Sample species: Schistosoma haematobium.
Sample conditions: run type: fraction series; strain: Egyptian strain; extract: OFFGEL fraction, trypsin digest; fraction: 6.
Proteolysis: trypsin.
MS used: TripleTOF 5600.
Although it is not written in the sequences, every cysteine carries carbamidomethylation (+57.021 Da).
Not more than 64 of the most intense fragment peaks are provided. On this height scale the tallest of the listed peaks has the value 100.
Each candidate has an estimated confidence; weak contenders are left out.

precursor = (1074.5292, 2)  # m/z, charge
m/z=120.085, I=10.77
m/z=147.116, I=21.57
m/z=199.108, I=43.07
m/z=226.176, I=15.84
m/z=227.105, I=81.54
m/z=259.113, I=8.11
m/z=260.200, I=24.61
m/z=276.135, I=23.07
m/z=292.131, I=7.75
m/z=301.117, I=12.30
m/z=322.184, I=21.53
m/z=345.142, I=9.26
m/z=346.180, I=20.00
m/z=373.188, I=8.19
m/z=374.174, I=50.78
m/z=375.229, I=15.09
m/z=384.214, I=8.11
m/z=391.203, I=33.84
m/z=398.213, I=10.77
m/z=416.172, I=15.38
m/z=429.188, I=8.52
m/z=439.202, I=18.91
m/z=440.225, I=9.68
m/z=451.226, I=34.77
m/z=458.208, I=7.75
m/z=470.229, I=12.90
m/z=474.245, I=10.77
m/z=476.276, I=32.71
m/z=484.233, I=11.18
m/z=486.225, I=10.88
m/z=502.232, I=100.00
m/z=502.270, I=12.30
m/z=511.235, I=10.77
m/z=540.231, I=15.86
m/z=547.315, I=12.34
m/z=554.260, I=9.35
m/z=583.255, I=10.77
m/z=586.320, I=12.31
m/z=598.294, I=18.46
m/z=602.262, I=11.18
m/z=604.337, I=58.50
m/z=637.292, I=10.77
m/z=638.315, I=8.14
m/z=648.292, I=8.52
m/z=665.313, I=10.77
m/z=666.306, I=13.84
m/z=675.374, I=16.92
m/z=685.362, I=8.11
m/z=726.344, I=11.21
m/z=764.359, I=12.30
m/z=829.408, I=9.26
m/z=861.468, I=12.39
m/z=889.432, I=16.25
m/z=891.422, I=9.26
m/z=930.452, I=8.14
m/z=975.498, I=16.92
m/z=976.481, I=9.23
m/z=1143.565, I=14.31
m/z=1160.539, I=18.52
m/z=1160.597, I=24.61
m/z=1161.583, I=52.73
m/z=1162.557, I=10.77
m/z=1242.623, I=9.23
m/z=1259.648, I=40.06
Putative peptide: [Gln->pyro-Glu]-QIPEFQYVGQNWAGATDIK
ID confidence: 99%
Modifications: cyclisation to pyroglutamate on the N-terminus
Chemical formula: C99H142N24O30
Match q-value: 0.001
Peak identities: int PEFQ 502.232, y6 604.337, int PEF 374.174, y12 1259.648, b4 451.226, int QYV 391.203, y4 476.276, y2 260.200, y11 1160.597, y1 147.116, b3 322.184, int FQY 439.202, b5 598.294, y7 675.374, y9 975.498, b7 889.432, y3 375.229, y11-NH3 1143.565, y8 861.468, y5 547.315, y6-H2O 586.320, b6 726.344, immonium F 120.085, int GATD 345.142, y12-NH3 1242.623, int QNW 429.188